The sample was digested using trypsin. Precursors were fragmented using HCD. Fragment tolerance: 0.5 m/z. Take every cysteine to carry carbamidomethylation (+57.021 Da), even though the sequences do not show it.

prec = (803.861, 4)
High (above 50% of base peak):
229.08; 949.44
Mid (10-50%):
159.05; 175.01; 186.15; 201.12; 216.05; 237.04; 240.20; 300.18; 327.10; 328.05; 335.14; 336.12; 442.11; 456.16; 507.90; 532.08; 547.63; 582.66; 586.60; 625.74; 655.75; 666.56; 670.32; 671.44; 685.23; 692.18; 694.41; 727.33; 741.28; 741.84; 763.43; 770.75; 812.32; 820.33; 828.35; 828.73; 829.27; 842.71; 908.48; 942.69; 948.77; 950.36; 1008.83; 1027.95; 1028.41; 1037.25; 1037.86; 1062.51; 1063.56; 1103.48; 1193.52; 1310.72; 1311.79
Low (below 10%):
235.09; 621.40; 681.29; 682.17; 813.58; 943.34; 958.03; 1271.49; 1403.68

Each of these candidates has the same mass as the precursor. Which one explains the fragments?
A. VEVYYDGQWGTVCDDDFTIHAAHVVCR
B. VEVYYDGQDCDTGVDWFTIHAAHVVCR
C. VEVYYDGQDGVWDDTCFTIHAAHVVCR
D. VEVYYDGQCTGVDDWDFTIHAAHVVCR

Answer: A
Matched b and y ions per candidate: 20 for A, 15 for B, 15 for C and 16 for D.

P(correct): 99%
Fragment ions: 175.01 -> y1 +R, 335.14 -> y2 +C, 670.32 -> y5 +HVV, 741.28 -> y6 +A, 812.32 -> y7 +A, 949.44 -> y8 +H, 1062.51 -> y9 +I, 1310.72 -> y11 +FT, 655.75 -> y11^2, 828.35 -> y14^2 +DDD, 908.48 -> y15^2 +C, 958.03 -> y16^2 +V, 1008.83 -> y17^2 +T, 229.08 -> b2 +VE, 328.05 -> b3 +V, 201.12 -> a2, 300.18 -> a3, 159.05 -> imm W, 950.36 -> y8 13C